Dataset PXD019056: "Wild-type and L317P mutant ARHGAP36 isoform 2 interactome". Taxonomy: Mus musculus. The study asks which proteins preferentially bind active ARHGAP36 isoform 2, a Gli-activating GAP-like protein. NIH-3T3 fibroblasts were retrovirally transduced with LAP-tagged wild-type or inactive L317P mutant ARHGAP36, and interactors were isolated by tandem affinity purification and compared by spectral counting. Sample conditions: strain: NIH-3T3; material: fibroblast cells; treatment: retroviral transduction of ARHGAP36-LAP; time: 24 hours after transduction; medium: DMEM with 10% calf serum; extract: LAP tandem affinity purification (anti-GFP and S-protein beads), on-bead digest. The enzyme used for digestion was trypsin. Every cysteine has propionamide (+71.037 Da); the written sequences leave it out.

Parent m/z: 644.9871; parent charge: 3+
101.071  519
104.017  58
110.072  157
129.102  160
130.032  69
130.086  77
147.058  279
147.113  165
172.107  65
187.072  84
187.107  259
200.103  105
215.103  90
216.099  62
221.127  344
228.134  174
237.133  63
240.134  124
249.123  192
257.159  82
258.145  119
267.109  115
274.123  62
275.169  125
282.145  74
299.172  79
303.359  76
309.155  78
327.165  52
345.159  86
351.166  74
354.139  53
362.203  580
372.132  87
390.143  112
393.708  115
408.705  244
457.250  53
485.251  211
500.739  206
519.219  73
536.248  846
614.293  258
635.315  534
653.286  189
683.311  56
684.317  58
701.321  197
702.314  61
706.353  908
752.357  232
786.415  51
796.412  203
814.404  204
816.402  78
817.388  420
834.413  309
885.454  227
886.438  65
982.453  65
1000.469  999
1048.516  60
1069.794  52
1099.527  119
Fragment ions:
y1 +K	147.113
y2 +Q	275.169
y3 +S	362.203
y4 +C	536.248
y5 +V	635.315
y6 +A	706.353
y7 +Q	834.413
y9 +DV	1048.516
b2 +TF	249.123
b4 +VH	485.251
b5 +E	614.293
b6 +S	701.321
b6++	351.166
b7 +L	814.404
b8 +A	885.454
b9 +D	1000.469
b9++	500.739
b10 +V	1099.527
y1-H2O	129.102
y1-NH3	130.086
y2-H2O	257.159
y2-NH3	258.145
y4-NH3	519.219
y5-H2O++	309.155
y7-H2O	816.402
y7-NH3	817.388
y7-H2O++	408.705
b6-H2O	683.311
b9-H2O	982.453
a2	221.127
a7	786.415
QA-CO internal	172.107
AD internal	187.072
DV-CO internal	187.107
QA internal	200.103
DV internal	215.103
SQ internal	216.099
VQ internal	228.134
VH internal	237.133
HE internal	267.109
VC internal	274.123
VQA internal	299.172
AVC internal	345.159
HES internal	354.139
CSQ-H2O internal	372.132
CSQ internal	390.143
imm(Q)	101.071
imm(H)	110.072
Interpretation: TFVHESLADVQAVCSQK, confident
Modified residues: only the fixed ones
Elemental formula: C83H133N23O28S
Error: -0.8 ppm
Bond coverage: 14 of 16
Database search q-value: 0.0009
Source protein: Ribonuclease pancreatic (RNASE1, P61823)
Position in protein: 71-87
Measured neutral mass: 1931.939 Da
Termini: one end was not made by the enzyme